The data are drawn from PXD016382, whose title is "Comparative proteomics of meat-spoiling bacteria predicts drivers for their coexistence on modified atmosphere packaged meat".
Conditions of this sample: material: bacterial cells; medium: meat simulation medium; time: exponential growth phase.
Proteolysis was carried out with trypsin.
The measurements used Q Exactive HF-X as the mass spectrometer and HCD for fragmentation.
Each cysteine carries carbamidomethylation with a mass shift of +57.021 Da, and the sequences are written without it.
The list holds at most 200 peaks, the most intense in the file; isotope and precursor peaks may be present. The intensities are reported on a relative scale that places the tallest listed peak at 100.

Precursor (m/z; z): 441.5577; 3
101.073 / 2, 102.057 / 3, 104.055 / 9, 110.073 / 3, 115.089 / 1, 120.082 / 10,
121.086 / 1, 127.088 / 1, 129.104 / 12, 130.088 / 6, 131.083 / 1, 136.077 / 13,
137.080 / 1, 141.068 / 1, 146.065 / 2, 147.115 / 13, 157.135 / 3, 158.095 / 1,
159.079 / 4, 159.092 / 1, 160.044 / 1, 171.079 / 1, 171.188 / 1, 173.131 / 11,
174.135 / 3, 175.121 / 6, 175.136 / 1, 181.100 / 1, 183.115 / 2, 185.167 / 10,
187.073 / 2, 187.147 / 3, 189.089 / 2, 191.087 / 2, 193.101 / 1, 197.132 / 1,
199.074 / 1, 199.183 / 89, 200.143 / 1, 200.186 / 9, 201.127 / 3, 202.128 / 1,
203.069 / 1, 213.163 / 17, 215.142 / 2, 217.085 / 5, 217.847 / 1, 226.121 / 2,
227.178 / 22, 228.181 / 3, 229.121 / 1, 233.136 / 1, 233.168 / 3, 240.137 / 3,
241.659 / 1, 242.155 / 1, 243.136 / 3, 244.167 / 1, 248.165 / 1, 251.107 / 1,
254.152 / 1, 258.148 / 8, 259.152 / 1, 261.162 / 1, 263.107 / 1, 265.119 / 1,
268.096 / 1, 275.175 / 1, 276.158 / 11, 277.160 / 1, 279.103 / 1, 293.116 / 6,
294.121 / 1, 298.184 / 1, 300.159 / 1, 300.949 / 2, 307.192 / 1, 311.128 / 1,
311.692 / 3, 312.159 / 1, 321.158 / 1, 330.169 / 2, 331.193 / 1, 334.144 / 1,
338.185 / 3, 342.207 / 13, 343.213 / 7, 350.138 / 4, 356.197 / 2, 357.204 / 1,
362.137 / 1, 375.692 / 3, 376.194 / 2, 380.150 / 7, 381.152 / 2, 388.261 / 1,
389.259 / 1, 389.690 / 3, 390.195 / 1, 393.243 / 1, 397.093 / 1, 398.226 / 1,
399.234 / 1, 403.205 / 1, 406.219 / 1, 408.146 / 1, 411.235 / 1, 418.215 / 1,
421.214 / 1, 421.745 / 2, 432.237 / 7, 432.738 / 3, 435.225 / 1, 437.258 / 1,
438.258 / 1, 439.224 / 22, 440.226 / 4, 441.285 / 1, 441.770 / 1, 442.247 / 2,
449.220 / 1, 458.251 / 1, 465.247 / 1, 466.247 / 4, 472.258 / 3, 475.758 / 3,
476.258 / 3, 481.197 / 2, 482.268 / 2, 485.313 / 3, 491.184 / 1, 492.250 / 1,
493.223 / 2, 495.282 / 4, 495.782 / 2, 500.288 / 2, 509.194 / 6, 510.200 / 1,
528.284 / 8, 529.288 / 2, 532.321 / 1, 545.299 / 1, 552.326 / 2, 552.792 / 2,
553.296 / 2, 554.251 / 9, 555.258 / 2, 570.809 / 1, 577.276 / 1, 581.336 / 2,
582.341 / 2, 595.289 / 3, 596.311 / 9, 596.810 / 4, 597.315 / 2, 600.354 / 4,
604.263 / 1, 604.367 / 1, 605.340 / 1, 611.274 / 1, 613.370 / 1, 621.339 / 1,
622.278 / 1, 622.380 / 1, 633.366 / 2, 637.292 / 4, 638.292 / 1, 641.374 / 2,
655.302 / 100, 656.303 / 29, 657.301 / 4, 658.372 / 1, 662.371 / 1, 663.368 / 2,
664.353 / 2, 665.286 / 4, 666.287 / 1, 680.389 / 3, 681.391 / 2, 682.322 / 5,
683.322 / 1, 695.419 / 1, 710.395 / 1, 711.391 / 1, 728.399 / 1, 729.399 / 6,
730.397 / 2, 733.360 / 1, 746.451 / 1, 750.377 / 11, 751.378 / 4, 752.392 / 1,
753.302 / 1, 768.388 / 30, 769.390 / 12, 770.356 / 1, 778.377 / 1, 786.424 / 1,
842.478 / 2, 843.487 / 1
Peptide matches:
- MSDFIEKEPAR | 0.90
Share of listed intensity explained: 10%
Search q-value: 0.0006
Protein match: Energy-coupling factor ABC transporter ATP-binding protein (RAK27_12350, A0AAW9K4F4)
Protein's organism: Carnobacterium maltaromaticum
Residues whose order the peaks leave open: E8-A10
Identified fragments:
- 120.08: immonium F
- 104.06: immonium M
- 596.31: y10^2
- 729.40: y6
- 175.12: y1
- 600.35: y5
- 495.28: y8^2
- 596.81: y10^2 iso1
- 102.06: immonium E
- 472.26: y4
- 582.34: y5-18
- 421.75: y7^2
- 730.40: y6 iso1
- 842.48: y7
- 356.20: y6-18^2
- 597.32: y10^2 iso2
- 553.30: y9^2 iso1
- 191.09: a2
- 552.79: y9^2
- 495.78: y8^2 iso1
- 843.49: y7 iso1
- 121.09: immonium F iso1
- 158.10: y1-17